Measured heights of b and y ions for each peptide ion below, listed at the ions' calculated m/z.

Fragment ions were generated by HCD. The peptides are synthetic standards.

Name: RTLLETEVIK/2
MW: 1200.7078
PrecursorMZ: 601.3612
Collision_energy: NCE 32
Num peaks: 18
147.11 72 y1
260.20 52 y2
357.71 3 b6^2
359.27 12 y3
371.24 4 b3
422.23 8 b7^2
471.77 5 b8^2
484.32 8 b4
488.31 1 y4
589.36 7 y5
613.37 19 b5
714.41 12 b6
718.40 1 y6
831.48 1 y7
843.46 100 b7
942.53 84 b8
1045.61 2 y9
1055.61 39 b9

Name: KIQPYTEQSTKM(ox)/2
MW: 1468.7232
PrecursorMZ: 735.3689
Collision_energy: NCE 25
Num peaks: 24
166.05 17 y1
242.19 12 b2
294.15 20 y2
370.24 66 b3
395.20 9 y3
482.23 14 y4
550.75 6 y9^2
610.29 11 y5
614.78 17 y10^2
630.36 6 b5
652.85 11 b11^2
671.32 5 y11^2
731.41 6 b6
739.33 9 y6
840.38 11 y7
860.45 9 b7
988.51 9 b8
1003.44 3 y8
1075.54 11 b9
1100.49 100 y9
1176.59 26 b10
1228.55 17 y10
1304.68 11 b11
1341.64 9 y11

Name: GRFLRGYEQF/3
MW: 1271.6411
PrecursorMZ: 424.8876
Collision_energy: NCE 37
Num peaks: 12
166.09 71 y1
214.13 13 b2
315.70 33 b5^2
344.21 41 b6^2
361.20 6 b3
425.74 100 b7^2
474.28 13 b4
490.26 71 b8^2
554.29 11 b9^2
687.40 4 b6
850.47 3 b7
979.51 3 b8

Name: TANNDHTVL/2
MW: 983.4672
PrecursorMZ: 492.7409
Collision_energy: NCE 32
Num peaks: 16
132.10 60 y1
173.09 100 b2
231.17 10 y2
287.14 4 b3
327.14 7 b6^2
377.66 17 b7^2
401.18 2 b4
469.28 18 y4
516.20 3 b5
584.30 8 y5
653.26 28 b6
698.35 13 y6
754.31 19 b7
812.39 58 y7
853.38 5 b8
883.43 17 y8

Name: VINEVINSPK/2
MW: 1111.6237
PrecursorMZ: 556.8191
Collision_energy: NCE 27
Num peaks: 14
213.16 25 b2
244.17 4 y2
327.20 6 b3
331.20 4 y3
445.24 7 y4
450.74 5 y8^2
456.25 8 b4
507.28 5 y9^2
555.31 3 b5
558.32 21 y5
657.39 20 y6
786.44 16 y7
900.48 100 y8
1013.56 6 y9

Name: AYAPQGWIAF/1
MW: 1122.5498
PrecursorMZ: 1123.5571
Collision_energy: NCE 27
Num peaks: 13
235.11 3 b2
306.14 4 b3
403.20 1 b4
531.26 7 b5
536.29 3 y4
588.28 15 b6
593.31 2 y5
721.37 2 y6
774.36 58 b7
818.42 100 y7
887.44 52 b8
889.46 24 y8
958.48 21 b9

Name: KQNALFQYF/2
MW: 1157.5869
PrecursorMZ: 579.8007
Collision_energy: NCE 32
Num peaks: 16
166.09 79 y1
257.16 5 b2
278.17 5 b5^2
329.15 76 y2
351.70 8 b6^2
371.20 5 b3
415.73 2 b7^2
442.24 20 b4
457.21 3 y3
497.26 3 b8^2
555.32 100 b5
604.28 1 y4
702.39 55 b6
717.36 3 y5
830.45 80 b7
993.52 16 b8

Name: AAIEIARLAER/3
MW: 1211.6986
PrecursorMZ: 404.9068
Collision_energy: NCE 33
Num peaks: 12
143.08 15 b2
175.12 31 y1
256.17 1 b3
304.16 2 y2
322.70 1 y5^2
358.21 7 y6^2
375.20 5 y3
414.76 53 y7^2
479.28 100 y8^2
488.28 9 y4
535.82 92 y9^2
571.34 39 y10^2

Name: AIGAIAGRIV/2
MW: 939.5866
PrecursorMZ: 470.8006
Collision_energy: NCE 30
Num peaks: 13
118.09 6 y1
185.13 28 b2
242.15 36 b3
313.19 30 b4
314.71 4 y6^2
355.72 2 b8^2
426.27 3 b5
444.29 26 y4
515.33 63 y5
628.41 45 y6
699.45 9 y7
710.43 3 b8
756.47 100 y8

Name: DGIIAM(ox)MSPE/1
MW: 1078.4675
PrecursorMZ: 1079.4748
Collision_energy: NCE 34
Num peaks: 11
148.06 5 y1
173.06 3 b2
245.11 78 y2
286.14 100 b3
332.15 33 y3
399.22 32 b4
470.26 60 b5
610.22 3 y5
617.30 37 b6
748.34 11 b7
835.37 6 b8

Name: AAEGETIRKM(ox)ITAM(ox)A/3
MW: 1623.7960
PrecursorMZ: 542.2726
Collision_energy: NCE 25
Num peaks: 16
143.08 79 b2
237.09 9 y2
272.12 9 b3
308.13 3 y3
329.15 1 b4
409.18 2 y4
522.26 2 y5
533.79 1 y9^2
584.31 5 y10^2
648.84 4 y11^2
659.35 2 b12^2
677.35 54 y12^2
694.86 5 b13^2
741.87 100 y13^2
768.38 5 b14^2
777.39 23 y14^2

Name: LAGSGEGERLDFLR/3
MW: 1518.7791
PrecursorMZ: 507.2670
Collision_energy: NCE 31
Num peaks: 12
175.12 5 y1
185.13 13 b2
242.15 2 b3
410.25 2 y6^2
435.27 9 y3
503.28 7 y8^2
567.80 1 y9^2
596.31 8 y10^2
639.83 8 y11^2
663.38 1 y5
668.34 100 y12^2
703.85 68 y13^2